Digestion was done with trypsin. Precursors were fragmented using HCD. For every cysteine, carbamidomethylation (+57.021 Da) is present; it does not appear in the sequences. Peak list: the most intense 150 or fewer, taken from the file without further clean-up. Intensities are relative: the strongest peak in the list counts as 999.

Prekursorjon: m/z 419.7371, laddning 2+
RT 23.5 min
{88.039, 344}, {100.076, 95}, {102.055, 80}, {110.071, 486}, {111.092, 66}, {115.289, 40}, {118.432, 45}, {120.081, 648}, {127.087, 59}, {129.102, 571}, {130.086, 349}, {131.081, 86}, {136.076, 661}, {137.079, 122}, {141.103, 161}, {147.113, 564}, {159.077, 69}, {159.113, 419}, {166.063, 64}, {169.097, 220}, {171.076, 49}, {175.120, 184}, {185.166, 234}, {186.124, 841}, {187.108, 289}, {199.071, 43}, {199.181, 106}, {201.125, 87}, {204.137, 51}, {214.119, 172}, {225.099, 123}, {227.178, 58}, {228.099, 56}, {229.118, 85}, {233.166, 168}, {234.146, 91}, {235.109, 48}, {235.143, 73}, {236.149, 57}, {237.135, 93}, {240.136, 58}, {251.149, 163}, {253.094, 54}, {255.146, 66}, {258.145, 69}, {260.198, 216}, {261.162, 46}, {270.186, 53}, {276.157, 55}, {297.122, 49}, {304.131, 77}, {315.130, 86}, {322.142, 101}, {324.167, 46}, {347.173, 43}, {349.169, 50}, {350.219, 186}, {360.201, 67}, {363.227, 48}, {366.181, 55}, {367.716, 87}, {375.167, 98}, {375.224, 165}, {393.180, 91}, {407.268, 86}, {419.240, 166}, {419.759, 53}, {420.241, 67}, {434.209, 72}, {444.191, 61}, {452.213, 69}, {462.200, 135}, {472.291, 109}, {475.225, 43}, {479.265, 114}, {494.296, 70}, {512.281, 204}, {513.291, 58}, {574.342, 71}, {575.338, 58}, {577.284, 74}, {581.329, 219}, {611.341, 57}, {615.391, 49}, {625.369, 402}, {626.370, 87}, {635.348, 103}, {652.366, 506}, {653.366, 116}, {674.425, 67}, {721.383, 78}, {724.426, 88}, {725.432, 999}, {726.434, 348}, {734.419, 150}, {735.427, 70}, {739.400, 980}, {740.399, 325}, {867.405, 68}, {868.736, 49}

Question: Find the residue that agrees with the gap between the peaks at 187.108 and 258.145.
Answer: Peak-to-peak difference 71.037; matches alanine (A), residue mass 71.037.

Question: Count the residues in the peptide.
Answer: Number of residues: 8.

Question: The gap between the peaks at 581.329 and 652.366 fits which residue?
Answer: The step is 71.037; alanine (A) has residue mass 71.037 and matches it.

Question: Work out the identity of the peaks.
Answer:
* 739.400 = y7
* 120.081 = imm(F)
* 129.102 = y1-H2O
* 147.113 = y1
* 652.366 = y6
* 159.113 = a2
* 130.086 = y1-NH3
* 740.399 = y7 M+1
* 187.108 = b2
* 169.097 = b2-H2O
* 581.329 = y5
* 260.198 = y2
* 653.366 = y6 M+1
* 635.348 = y6-NH3
* 322.142 = int. SSF
* 393.180 = int. ASSF
* 407.268 = y3
* 721.383 = y7-H2O
* 304.131 = int. SSF-H2O
* 494.296 = y4
* 258.145 = b3
* 240.136 = b3-H2O

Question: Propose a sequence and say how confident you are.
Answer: {"VSASSFIK": 0.99}

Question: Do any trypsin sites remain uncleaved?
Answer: No site was missed.

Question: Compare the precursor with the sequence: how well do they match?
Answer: The theoretical value, m/z 419.7371, yields a relative error of 0.0 ppm.

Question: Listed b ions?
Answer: b2 and b3.